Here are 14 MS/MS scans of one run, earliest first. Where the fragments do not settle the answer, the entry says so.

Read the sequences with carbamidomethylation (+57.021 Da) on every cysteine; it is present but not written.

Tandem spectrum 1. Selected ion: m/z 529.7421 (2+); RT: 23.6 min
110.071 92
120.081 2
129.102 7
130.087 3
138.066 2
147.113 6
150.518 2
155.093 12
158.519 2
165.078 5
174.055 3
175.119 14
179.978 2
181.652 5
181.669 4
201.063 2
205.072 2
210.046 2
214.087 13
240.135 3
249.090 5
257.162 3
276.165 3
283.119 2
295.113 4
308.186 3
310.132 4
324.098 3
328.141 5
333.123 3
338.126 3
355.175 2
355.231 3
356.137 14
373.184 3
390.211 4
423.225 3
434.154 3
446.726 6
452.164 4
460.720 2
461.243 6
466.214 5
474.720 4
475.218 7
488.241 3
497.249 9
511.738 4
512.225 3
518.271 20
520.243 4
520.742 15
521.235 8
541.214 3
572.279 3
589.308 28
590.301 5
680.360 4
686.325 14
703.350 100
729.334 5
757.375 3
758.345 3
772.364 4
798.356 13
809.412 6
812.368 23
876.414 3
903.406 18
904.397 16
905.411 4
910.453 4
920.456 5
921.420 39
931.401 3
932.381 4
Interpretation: HW(+31.99)NAGANTR 0.90
Mass error: +0.7 ppm
Intensity explained: 63%
Protein's organism: Mycobacterium tuberculosis
Assigned peaks: 175.119 (y(1)), 276.165 (y(2)), 390.211 (y(3)), 461.243 (y(4)), 518.271 (y(5)), 589.308 (y(6)), 703.350 (y(7)), 921.420 (y(8)), 356.137 (b(2)), 541.214 (b(4)), 373.184 (y(3)-NH3), 572.279 (y(6)-NH3), 686.325 (y(7)-NH3), 903.406 (y(8)-H2O), 904.397 (y(8)-NH3), 338.126 (b(2)-H2O), 452.164 (b(3)-H2O), 328.141 (a(2)), 520.742 (precursor-H2O++), 521.235 (precursor-NH3++), 333.123 (int(W(+31.99)N)), 110.071 (H immonium)

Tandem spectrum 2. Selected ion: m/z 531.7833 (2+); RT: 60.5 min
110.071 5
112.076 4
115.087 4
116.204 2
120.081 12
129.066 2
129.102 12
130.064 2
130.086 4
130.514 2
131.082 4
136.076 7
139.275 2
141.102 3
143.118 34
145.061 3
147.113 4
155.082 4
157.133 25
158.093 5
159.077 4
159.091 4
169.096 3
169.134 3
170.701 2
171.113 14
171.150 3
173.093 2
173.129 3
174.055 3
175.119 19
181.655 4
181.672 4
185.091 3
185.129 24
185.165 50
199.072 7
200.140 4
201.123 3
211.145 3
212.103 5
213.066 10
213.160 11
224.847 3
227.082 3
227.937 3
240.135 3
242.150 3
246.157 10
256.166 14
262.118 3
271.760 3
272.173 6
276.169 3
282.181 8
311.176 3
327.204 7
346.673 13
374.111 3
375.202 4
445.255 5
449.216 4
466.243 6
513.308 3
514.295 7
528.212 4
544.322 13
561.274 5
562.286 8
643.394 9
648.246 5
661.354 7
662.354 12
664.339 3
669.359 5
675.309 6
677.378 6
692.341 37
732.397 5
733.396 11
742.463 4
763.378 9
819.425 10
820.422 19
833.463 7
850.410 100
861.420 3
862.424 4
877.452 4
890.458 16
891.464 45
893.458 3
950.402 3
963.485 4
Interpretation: VISAPEW(+3.99)TR 0.90
Mass error: +1.4 ppm
Intensity explained: 34%
Protein's organism: Mycobacterium tuberculosis
Assigned peaks: 175.119 (y(1)), 276.169 (y(2)), 466.243 (y(3)), 692.341 (y(5)), 346.673 (y(5)++), 763.378 (y(6)), 850.410 (y(7)), 963.485 (y(8)), 213.160 (b(2)), 158.093 (y(1)-NH3), 449.216 (y(3)-NH3), 675.309 (y(5)-NH3), 282.181 (b(3)-H2O), 185.165 (a(2)), 159.091 (W immonium)

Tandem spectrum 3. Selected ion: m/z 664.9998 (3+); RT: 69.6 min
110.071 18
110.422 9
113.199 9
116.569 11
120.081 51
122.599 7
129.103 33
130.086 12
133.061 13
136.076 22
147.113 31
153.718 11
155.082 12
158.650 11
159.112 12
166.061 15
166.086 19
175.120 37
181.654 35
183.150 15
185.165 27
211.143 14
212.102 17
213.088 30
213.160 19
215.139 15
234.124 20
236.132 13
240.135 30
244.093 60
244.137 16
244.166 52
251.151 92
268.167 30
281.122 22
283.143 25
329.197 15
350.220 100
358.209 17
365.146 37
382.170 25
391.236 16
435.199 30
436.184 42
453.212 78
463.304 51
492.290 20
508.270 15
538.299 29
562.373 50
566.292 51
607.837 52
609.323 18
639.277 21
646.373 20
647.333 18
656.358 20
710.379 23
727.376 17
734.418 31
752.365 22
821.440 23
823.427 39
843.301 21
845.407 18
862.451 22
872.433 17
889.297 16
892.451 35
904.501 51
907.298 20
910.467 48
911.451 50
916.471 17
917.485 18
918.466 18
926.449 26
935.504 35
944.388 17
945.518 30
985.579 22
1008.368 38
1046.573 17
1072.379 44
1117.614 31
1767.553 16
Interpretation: LHVIVGDSNM(+15.99)SETTTMLK at M+1 0.90; LHVIVGDSNMSETTTM(+15.99)LK at M+1 0.05
Too few site-determining ions to place the modification firmly.
Intensity explained: 28%
Protein's organism: Mycobacterium tuberculosis
Assigned peaks, assuming the first: 147.113 (y(1)), 391.236 (y(3)), 492.290 (y(4)), 823.427 (y(7)), 910.467 (y(8)), 251.151 (b(2)), 350.220 (b(3)), 463.304 (b(4)), 562.373 (b(5)), 734.418 (b(7)), 821.440 (b(8)), 935.504 (b(9)), 129.103 (y(1)-H2O), 130.086 (y(1)-NH3), 892.451 (y(8)-H2O), 917.485 (b(9)-H2O), 918.466 (b(9)-NH3), 110.071 (H immonium)

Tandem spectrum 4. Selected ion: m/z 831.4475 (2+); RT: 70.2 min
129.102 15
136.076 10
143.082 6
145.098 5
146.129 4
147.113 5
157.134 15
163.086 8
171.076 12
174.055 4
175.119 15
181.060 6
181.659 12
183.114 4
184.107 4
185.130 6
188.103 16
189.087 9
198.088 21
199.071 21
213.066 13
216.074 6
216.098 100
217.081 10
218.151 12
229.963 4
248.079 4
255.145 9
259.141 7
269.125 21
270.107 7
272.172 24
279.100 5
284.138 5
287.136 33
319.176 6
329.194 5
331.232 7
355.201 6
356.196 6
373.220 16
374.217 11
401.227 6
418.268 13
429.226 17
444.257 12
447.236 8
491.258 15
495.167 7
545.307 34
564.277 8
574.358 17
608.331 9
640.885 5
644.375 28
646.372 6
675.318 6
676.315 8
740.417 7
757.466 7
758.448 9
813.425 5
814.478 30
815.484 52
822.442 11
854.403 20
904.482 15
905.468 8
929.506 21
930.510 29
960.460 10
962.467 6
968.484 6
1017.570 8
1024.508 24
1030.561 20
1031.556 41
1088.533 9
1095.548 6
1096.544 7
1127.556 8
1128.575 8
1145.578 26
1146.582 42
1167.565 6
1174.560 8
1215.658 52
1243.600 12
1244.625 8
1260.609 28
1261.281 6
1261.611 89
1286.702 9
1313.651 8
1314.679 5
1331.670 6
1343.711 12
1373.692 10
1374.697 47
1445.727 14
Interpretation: KW(+3.99)GAPTITNDGVSIAK 0.90
Mass error: +1.2 ppm
Intensity explained: 20%
Protein's organism: Mycobacterium tuberculosis
Assigned peaks: 147.113 (y(1)), 218.151 (y(2)), 331.232 (y(3)), 418.268 (y(4)), 574.358 (y(6)), 904.482 (y(9)), 1017.570 (y(10)), 1215.658 (y(12)), 608.331 (y(12)++), 1286.702 (y(13)), 1343.711 (y(14)), 319.176 (b(2)), 447.236 (b(4)), 1088.533 (b(10)), 1145.578 (b(11)), 1244.625 (b(12)), 1331.670 (b(13)), 129.102 (y(1)-H2O), 429.226 (b(4)-H2O), 740.417 (b(7)-H2O), 1127.556 (b(11)-H2O), 564.277 (b(11)-H2O++), 1313.651 (b(13)-H2O), 822.442 (precursor-H2O++)

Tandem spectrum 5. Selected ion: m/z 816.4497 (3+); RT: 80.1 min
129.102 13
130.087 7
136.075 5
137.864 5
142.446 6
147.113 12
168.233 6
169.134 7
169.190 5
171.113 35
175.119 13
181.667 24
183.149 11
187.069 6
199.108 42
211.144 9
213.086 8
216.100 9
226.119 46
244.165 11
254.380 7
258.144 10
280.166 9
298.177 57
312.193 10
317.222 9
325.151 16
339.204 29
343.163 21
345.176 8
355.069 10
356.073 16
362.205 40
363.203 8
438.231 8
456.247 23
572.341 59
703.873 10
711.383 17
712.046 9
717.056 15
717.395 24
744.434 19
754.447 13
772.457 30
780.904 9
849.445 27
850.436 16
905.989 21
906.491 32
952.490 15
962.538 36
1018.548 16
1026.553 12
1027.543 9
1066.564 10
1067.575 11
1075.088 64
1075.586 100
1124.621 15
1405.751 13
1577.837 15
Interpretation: TPVPQLIAGRPTAVEGDATPISQK at M+1 0.90
Intensity explained: 66%
Protein's organism: Mycobacterium tuberculosis
Assigned peaks: 147.113 (y(1)), 362.205 (y(3)), 572.341 (y(5)), 744.434 (y(7)), 849.445 (y(17)++), 905.989 (y(18)++), 962.538 (y(19)++), 1026.553 (y(20)++), 1075.088 (y(21)++), 717.056 (y(21)+++), 1124.621 (y(22)++), 199.108 (b(2)), 298.177 (b(3)), 129.102 (y(1)-H2O), 130.087 (y(1)-NH3), 258.144 (y(2)-NH3), 345.176 (y(3)-NH3), 1066.564 (y(21)-NH3++), 280.166 (b(3)-H2O), 171.113 (a(2)), 183.149 (int(PI-CO)), 211.144 (int(PI)), 216.100 (int(SQ)), 226.119 (int(PQ)), 312.193 (int(TPI)), 339.204 (int(PQL)), 717.395 (y(21)+++ 13C), 906.491 (y(18)++ 13C), 1075.586 (y(21)++ 13C)

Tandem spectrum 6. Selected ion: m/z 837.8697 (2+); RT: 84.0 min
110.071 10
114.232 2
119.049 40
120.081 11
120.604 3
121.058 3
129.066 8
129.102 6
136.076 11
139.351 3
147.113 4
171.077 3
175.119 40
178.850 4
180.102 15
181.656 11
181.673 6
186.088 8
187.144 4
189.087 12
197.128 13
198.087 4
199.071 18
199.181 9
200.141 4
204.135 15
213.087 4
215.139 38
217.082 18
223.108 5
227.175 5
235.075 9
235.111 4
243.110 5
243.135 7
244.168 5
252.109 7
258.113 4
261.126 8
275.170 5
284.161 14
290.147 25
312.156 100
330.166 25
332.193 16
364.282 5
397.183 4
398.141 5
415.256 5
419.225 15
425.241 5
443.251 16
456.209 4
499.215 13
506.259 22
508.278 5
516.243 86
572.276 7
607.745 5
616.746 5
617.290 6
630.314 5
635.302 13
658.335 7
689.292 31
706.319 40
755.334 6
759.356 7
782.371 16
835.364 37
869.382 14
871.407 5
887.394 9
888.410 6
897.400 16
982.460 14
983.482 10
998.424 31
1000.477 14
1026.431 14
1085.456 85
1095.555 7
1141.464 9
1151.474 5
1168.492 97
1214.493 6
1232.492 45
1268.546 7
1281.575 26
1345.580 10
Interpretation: DTLIM(+15.99)SYEW(+3.99)PEDR 0.90
Mass error: +0.3 ppm
Intensity explained: 65%
Protein's organism: Mycobacterium tuberculosis
Assigned peaks: 175.119 (y(1)), 290.147 (y(2)), 516.243 (y(4)), 706.319 (y(5)), 835.364 (y(6)), 998.424 (y(7)), 1085.456 (y(8)), 1232.492 (y(9)), 616.746 (y(9)++), 1345.580 (y(10)), 217.082 (b(2)), 330.166 (b(3)), 443.251 (b(4)), 499.215 (y(4)-NH3), 689.292 (y(5)-NH3), 1168.492 (y(9)-CH4SO), 607.745 (y(9)-H2O++), 1281.575 (y(10)-CH4SO), 199.071 (b(2)-H2O), 312.156 (b(3)-H2O), 425.241 (b(4)-H2O), 572.276 (b(5)-H2O), 189.087 (a(2)), 415.256 (a(4)), 187.144 (int(TL-CO)), 197.128 (int(TL-H2O)), 199.181 (int(LI-CO)), 215.139 (int(TL)), 227.175 (int(LI)), 235.075 (int(M(+15.99)S)), 261.126 (int(IM(+15.99))), 398.141 (int(M(+15.99)SY)), 136.076 (Y immonium)

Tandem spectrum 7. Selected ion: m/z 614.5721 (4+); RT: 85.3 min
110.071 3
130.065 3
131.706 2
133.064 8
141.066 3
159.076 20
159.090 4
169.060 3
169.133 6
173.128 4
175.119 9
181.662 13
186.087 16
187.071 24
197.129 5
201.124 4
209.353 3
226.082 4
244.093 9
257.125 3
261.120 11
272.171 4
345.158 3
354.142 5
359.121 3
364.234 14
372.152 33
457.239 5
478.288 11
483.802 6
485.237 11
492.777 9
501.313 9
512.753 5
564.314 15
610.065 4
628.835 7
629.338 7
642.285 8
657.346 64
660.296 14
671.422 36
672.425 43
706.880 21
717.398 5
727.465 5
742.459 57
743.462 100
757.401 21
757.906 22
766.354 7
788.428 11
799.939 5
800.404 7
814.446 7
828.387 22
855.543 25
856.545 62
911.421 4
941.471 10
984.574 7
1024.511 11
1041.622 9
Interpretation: SDRDVSPALTVGEGDIDVSLRPR at M+1 0.99
Intensity explained: 33%
Protein's organism: Mycobacterium tuberculosis
Assigned peaks: 175.119 (y(1)), 272.171 (y(2)), 727.465 (y(6)), 364.234 (y(6)++), 478.288 (y(8)++), 564.314 (y(10)++), 628.835 (y(11)++), 657.346 (y(12)++), 706.880 (y(13)++), 757.401 (y(14)++), 660.296 (b(6)), 828.387 (b(8)), 941.471 (b(9)), 642.285 (b(6)-H2O), 1024.511 (b(10)-H2O), 512.753 (b(10)-H2O++), 610.065 (precursor-NH3++++), 226.082 (int(GEG-H2O)), 244.093 (int(GEG)), 359.121 (int(GEGD)), 629.338 (y(11)++ 13C), 757.906 (y(14)++ 13C)

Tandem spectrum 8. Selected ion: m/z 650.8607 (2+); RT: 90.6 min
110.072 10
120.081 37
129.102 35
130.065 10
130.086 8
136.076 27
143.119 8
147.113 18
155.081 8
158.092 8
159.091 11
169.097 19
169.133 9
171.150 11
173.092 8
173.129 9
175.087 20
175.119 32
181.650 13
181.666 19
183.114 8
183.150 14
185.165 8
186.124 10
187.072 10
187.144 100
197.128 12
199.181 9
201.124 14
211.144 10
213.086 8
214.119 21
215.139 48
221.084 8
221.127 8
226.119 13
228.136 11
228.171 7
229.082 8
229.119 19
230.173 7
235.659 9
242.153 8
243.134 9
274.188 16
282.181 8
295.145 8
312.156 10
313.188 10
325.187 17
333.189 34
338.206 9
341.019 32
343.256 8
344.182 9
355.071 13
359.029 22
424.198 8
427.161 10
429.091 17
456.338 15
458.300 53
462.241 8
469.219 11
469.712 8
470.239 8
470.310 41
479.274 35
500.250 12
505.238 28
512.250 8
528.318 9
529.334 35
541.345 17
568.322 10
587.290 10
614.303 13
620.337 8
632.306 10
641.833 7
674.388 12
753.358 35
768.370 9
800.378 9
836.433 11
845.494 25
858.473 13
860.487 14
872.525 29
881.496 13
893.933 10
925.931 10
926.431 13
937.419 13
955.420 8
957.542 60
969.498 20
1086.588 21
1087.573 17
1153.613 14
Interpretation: TLEPW(+31.99)IAPLTK 0.90
Mass error: -0.5 ppm
Intensity explained: 29%
Protein's organism: Mycobacterium tuberculosis
Assigned peaks: 147.113 (y(1)), 458.300 (y(4)), 529.334 (y(5)), 860.487 (y(7)), 957.542 (y(8)), 479.274 (y(8)++), 1086.588 (y(9)), 215.139 (b(2)), 344.182 (b(3)), 129.102 (y(1)-H2O), 130.086 (y(1)-NH3), 197.128 (b(2)-H2O), 187.144 (a(2)), 282.181 (int(IAP)), 500.250 (int(PW(+31.99)IA)), 159.091 (W immonium)

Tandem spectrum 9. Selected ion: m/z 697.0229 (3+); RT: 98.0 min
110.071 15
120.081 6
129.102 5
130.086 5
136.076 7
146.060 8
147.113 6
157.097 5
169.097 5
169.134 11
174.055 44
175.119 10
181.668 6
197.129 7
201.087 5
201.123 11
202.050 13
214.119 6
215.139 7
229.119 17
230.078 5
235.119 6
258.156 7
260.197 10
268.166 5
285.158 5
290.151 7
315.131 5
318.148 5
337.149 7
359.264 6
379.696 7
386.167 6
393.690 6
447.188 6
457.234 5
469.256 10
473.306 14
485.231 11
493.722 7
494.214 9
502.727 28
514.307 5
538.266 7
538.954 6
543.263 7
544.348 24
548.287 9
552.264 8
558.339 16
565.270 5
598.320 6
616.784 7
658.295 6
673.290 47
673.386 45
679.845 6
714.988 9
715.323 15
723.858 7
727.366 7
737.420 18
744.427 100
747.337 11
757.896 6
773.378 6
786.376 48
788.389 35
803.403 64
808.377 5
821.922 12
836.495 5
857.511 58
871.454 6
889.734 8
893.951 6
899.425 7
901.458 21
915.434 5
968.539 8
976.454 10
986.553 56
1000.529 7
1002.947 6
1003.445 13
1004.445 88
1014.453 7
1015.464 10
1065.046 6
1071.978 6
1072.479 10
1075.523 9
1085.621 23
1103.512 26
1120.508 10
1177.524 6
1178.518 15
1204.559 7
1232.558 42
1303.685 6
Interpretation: TREGNDLW(+31.99)VELAEANVLK 0.90
Mass error: -0.9 ppm
Intensity explained: 57%
Protein's organism: Mycobacterium tuberculosis
Assigned peaks: 147.113 (y(1)), 260.197 (y(2)), 359.264 (y(3)), 473.306 (y(4)), 544.348 (y(5)), 673.386 (y(6)), 744.427 (y(7)), 857.511 (y(8)), 986.553 (y(9)), 1085.621 (y(10)), 1303.685 (y(11)), 258.156 (b(2)), 673.290 (b(6)), 337.149 (b(6)++), 786.376 (b(7)), 393.690 (b(7)++), 1004.445 (b(8)), 502.727 (b(8)++), 1103.512 (b(9)), 552.264 (b(9)++), 1232.558 (b(10)), 616.784 (b(10)++), 915.434 (b(16)++), 129.102 (y(1)-H2O), 130.086 (y(1)-NH3), 968.539 (y(9)-H2O), 757.896 (y(13)-NH3++), 493.722 (b(8)-H2O++), 494.214 (b(8)-NH3++), 976.454 (a(8)), 1075.523 (a(9)), 1204.559 (a(10)), 201.087 (int(AE)), 201.123 (int(DL-CO)), 214.119 (int(NV)), 229.119 (int(DL)), 230.078 (int(ND)), 285.158 (int(ANV)), 290.151 (int(W(+31.99)V-CO)), 315.131 (int(EAN)), 318.148 (int(W(+31.99)V)), 386.167 (int(AEAN)), 447.188 (int(DLW(+31.99)))

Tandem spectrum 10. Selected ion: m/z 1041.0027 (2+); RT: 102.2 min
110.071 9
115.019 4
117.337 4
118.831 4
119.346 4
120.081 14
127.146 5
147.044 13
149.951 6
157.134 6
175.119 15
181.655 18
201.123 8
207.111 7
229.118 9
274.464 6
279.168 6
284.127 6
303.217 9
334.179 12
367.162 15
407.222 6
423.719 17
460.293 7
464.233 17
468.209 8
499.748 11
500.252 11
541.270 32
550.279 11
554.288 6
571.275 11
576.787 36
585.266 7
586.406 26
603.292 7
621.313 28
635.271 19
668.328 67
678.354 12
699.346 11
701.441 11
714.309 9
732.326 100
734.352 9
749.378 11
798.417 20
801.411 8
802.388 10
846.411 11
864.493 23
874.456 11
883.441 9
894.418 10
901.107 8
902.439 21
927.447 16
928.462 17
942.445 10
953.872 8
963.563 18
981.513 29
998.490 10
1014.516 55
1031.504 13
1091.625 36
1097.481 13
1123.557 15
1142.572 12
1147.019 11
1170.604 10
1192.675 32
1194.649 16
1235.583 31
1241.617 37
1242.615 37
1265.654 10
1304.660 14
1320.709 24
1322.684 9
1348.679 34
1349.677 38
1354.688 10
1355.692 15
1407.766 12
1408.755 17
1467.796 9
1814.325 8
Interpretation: AYVIFGNHEFGLPPGDTM(+15.99)V at M+1 0.60; AYVIFGNHEFGLPP(+15.99)GDTMV at M+1 0.05
Too few site-determining ions to place the modification firmly.
Assigned peaks, assuming the first: 635.271 (y(6)), 732.326 (y(7)), 334.179 (b(3)), 902.439 (b(8)), 1031.504 (b(9)), 1235.583 (b(11)), 1348.679 (b(12)), 201.123 (y(2)-CH4SO), 571.275 (y(6)-CH4SO), 668.328 (y(7)-CH4SO), 714.309 (y(7)-H2O), 207.111 (a(2)), 874.456 (a(8)), 110.071 (H immonium), 120.081 (F immonium), 1349.677 (b(12) 13C)

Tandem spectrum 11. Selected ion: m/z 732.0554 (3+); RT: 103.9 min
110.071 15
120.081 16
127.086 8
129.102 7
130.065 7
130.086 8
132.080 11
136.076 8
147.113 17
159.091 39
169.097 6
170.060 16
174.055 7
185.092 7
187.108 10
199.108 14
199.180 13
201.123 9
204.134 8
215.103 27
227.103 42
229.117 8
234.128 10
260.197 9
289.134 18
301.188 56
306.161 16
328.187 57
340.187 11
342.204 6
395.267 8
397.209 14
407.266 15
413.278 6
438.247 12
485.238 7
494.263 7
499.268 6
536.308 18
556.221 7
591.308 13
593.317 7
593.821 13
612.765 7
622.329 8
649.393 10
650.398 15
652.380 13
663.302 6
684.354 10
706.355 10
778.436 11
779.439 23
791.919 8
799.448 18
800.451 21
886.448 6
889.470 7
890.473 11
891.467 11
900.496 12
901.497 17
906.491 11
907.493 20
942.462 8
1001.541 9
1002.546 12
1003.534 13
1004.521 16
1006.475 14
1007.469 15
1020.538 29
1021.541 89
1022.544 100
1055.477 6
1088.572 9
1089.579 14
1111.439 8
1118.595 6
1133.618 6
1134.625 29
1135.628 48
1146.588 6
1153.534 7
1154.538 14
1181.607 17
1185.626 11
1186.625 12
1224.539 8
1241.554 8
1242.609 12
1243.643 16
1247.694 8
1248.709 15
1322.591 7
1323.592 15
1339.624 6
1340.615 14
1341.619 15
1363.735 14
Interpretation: no reliable match

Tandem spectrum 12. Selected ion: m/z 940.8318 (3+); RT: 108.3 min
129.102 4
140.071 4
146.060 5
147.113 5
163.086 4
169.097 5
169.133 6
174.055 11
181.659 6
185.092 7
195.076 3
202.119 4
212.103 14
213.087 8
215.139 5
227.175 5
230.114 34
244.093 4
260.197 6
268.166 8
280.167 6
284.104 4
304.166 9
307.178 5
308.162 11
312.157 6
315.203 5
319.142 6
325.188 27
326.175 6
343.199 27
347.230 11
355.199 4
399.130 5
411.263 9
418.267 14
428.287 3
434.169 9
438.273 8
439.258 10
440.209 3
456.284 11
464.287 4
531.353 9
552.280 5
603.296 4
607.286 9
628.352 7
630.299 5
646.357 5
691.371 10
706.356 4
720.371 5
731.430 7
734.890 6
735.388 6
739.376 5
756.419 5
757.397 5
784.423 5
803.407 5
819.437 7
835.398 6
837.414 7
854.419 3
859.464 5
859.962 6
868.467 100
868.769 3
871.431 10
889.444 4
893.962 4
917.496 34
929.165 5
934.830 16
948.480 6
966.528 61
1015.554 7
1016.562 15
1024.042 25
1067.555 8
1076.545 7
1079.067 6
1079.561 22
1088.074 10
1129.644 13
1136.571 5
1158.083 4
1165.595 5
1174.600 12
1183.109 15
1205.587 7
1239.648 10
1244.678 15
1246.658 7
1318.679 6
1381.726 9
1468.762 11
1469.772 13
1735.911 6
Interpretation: QTLLW(+3.99)QDPVPAVSHDLVGEAEIASLK 0.90
Mass error: +1.1 ppm
Intensity explained: 80%
Protein's organism: Mycobacterium tuberculosis
Assigned peaks: 147.113 (y(1)), 260.197 (y(2)), 347.230 (y(3)), 418.267 (y(4)), 531.353 (y(5)), 731.430 (y(7)), 917.496 (y(9)), 1016.562 (y(10)), 1129.644 (y(11)), 1244.678 (y(12)), 1381.726 (y(13)), 691.371 (y(13)++), 1468.762 (y(14)), 734.890 (y(14)++), 784.423 (y(15)++), 1735.911 (y(17)), 868.467 (y(17)++), 966.528 (y(19)++), 1024.042 (y(20)++), 1088.074 (y(21)++), 1183.109 (y(22)++), 1239.648 (y(23)++), 230.114 (b(2)), 343.199 (b(3)), 456.284 (b(4)), 646.357 (b(5)), 889.444 (b(7)), 129.102 (y(1)-H2O), 859.464 (y(17)-H2O++), 859.962 (y(17)-NH3++), 1079.067 (y(21)-H2O++), 1079.561 (y(21)-NH3++), 1174.600 (y(22)-NH3++), 212.103 (b(2)-H2O), 213.087 (b(2)-NH3), 325.188 (b(3)-H2O), 326.175 (b(3)-NH3), 438.273 (b(4)-H2O), 439.258 (b(4)-NH3), 628.352 (b(5)-H2O), 757.397 (b(6)-NH3), 871.431 (b(7)-H2O), 1067.555 (b(9)-H2O), 1165.595 (b(10)-NH3), 837.414 (b(15)-H2O++), 893.962 (b(16)-H2O++), 1136.571 (b(21)-H2O++), 202.119 (a(2)), 315.203 (a(3)), 428.287 (a(4)), 934.830 (precursor-H2O+++), 169.097 (int(PA)), 215.139 (int(TL)), 227.175 (int(LL)), 244.093 (int(QD)), 268.166 (int(VPA)), 304.166 (int(LW(+3.99))), 312.157 (int(DPV)), 319.142 (int(W(+3.99)Q)), 355.199 (int(PAVS)), 434.169 (int(W(+3.99)QD)), 464.287 (int(PVPAV)), 607.286 (int(PAVSHD)), 735.388 (y(14)++ 13C), 1469.772 (y(14) 13C)

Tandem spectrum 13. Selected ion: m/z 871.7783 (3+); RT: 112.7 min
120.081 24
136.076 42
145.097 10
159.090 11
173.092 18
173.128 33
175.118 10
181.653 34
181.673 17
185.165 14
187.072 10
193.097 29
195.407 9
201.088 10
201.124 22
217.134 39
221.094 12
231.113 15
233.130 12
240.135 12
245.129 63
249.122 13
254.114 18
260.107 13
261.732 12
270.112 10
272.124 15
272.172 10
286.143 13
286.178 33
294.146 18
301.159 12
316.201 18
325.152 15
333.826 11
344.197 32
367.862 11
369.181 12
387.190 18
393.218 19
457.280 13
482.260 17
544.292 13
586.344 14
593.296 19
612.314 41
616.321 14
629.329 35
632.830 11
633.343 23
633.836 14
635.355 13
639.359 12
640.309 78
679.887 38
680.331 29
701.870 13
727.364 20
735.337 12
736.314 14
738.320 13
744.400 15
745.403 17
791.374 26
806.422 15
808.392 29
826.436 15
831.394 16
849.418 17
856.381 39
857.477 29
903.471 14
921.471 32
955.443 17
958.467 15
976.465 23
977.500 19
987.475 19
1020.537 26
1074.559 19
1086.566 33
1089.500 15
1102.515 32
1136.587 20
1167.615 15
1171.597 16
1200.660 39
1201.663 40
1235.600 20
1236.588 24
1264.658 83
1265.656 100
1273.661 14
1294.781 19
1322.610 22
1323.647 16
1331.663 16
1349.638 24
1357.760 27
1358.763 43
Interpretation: TVGELFGSGQMQLPFVLQSAEVM(+15.99)K at M+1 0.98
Intensity explained: 37%
Protein's organism: Mycobacterium tuberculosis
Assigned peaks: 294.146 (y(2)), 393.218 (y(3)), 593.296 (y(5)), 680.331 (y(6)), 808.392 (y(7)), 921.471 (y(8)), 1020.537 (y(9)), 1167.615 (y(10)), 1264.658 (y(11)), 632.830 (y(11)++), 201.124 (b(2)), 387.190 (b(4)), 976.465 (b(10)), 791.374 (y(7)-NH3), 857.477 (y(8)-CH4SO), 903.471 (y(8)-H2O), 1200.660 (y(11)-CH4SO), 744.400 (y(13)-H2O++), 240.135 (b(3)-H2O), 369.181 (b(4)-H2O), 482.260 (b(5)-H2O), 629.329 (b(6)-H2O), 958.467 (b(10)-H2O), 1089.500 (b(11)-H2O), 173.128 (a(2)), 344.197 (int(PFV)), 457.280 (int(LPFV)), 120.081 (F immonium), 1201.663 (y(11)-CH4SO 13C), 1265.656 (y(11) 13C)

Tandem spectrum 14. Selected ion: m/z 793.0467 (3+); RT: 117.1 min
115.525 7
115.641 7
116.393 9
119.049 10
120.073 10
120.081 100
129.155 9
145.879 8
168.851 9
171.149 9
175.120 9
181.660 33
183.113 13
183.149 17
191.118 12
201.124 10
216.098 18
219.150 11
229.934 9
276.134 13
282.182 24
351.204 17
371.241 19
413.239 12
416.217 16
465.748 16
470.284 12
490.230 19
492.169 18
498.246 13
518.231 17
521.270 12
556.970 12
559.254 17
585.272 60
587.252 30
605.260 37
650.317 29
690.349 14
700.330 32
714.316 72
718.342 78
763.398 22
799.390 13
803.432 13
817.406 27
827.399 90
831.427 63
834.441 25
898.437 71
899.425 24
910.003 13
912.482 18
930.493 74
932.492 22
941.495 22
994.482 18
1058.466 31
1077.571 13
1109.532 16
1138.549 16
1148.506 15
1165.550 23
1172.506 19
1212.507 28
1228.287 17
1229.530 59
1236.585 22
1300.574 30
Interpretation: LSW(+31.99)ADLIVFAGNCALESM(+15.99)GFK 0.45; LSW(+31.99)ADLLVFAGNCALESM(+15.99)GFK 0.45
These differ only by I and L, which have the same mass.
Assigned peaks, assuming the first: 351.204 (y(3)), 585.272 (y(5)), 714.316 (y(6)), 827.399 (y(7)), 898.437 (y(8)), 1058.466 (y(9)), 1172.506 (y(10)), 1229.530 (y(11)), 1300.574 (y(12)), 201.124 (b(2)), 490.230 (b(4)), 605.260 (b(5)), 718.342 (b(6)), 831.427 (b(7)), 930.493 (b(8)), 1077.571 (b(9)), 521.270 (y(5)-CH4SO), 650.317 (y(6)-CH4SO), 763.398 (y(7)-CH4SO), 834.441 (y(8)-CH4SO), 1212.507 (y(11)-NH3), 183.113 (b(2)-H2O), 587.252 (b(5)-H2O), 700.330 (b(6)-H2O), 912.482 (b(8)-H2O), 690.349 (a(6)), 803.432 (a(7)), 276.134 (int(FAG)), 413.239 (int(ADLI)), 120.081 (F immonium)

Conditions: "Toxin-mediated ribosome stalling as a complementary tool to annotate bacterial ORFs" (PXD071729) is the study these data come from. This sample is of Mycobacterium tuberculosis H37Rv origin. Peptides were produced with trypsin as the protease. Instrument = Orbitrap Eclipse.